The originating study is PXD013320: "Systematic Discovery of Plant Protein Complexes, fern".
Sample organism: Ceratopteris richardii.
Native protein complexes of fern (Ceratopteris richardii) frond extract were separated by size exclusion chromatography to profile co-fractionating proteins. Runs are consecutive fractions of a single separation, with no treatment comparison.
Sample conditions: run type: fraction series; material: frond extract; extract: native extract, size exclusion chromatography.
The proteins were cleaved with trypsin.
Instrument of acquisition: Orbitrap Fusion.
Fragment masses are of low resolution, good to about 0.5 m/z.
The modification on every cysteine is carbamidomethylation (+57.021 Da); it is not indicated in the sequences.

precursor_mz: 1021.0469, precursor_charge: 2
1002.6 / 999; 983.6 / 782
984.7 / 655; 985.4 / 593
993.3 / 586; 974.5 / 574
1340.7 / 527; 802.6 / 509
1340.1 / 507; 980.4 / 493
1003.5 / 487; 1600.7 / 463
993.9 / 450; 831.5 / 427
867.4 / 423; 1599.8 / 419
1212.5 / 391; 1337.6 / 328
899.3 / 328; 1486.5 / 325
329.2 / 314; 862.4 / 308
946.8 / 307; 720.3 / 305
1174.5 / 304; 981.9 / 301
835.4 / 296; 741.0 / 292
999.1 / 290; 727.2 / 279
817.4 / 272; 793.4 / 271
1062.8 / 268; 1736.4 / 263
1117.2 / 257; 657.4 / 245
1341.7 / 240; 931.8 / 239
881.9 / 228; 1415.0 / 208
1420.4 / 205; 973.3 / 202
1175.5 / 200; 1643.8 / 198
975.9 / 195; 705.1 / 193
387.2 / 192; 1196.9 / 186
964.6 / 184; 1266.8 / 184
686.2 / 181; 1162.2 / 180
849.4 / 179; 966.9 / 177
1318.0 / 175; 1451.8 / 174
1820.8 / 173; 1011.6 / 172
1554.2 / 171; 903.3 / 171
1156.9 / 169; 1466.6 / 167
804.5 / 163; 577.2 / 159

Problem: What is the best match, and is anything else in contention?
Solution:
1) ISGAILFEETLYQSTLAGK (99%)

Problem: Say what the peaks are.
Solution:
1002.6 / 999 [n/a]; 983.6 / 782 [n/a]
984.7 / 655 [n/a]; 985.4 / 593 [n/a]
993.3 / 586 [n/a]; 974.5 / 574 [n/a]
1340.7 / 527 [n/a]; 802.6 / 509 [n/a]
1340.1 / 507 [n/a]; 980.4 / 493 [y9+]
1003.5 / 487 [n/a]; 1600.7 / 463 [y14+ isotope]
993.9 / 450 [n/a]; 831.5 / 427 [b8+]
867.4 / 423 [y8+]; 1599.8 / 419 [y14+]
1212.5 / 391 [n/a]; 1337.6 / 328 [b12+]
899.3 / 328 [n/a]; 1486.5 / 325 [y13+]
329.2 / 314 [b4+]; 862.4 / 308 [n/a]
946.8 / 307 [n/a]; 720.3 / 305 [n/a]
1174.5 / 304 [b11+]; 981.9 / 301 [n/a]
835.4 / 296 [n/a]; 741.0 / 292 [n/a]
999.1 / 290 [n/a]; 727.2 / 279 [n/a]
817.4 / 272 [n/a]; 793.4 / 271 [n/a]
1062.8 / 268 [n/a]; 1736.4 / 263 [n/a]
1117.2 / 257 [n/a]; 657.4 / 245 [n/a]
1341.7 / 240 [n/a]; 931.8 / 239 [n/a]
881.9 / 228 [n/a]; 1415.0 / 208 [n/a]
1420.4 / 205 [n/a]; 973.3 / 202 [n/a]
1175.5 / 200 [b11+ isotope]; 1643.8 / 198 [n/a]
975.9 / 195 [n/a]; 705.1 / 193 [n/a]
387.2 / 192 [n/a]; 1196.9 / 186 [n/a]
964.6 / 184 [y18++]; 1266.8 / 184 [n/a]
686.2 / 181 [y7-H2O+]; 1162.2 / 180 [n/a]
849.4 / 179 [y8-H2O+]; 966.9 / 177 [n/a]
1318.0 / 175 [n/a]; 1451.8 / 174 [n/a]
1820.8 / 173 [b17-NH3+]; 1011.6 / 172 [n/a]
1554.2 / 171 [n/a]; 903.3 / 171 [n/a]
1156.9 / 169 [n/a]; 1466.6 / 167 [n/a]
804.5 / 163 [n/a]; 577.2 / 159 [n/a]

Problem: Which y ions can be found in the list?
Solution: y8, y9, y13, y14 and y18.

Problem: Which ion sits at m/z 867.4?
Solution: The ion y8+ gives the peak at m/z 867.4; it corresponds to the last 8 residues (YQSTLAGK), charge 1+.

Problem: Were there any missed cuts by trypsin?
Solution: Zero.

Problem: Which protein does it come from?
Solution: Fructose-bisphosphate aldolase (KP509_10G074300, A0A8T2U2Q9), residues 107 to 125; number of other genes with the same peptide: 1.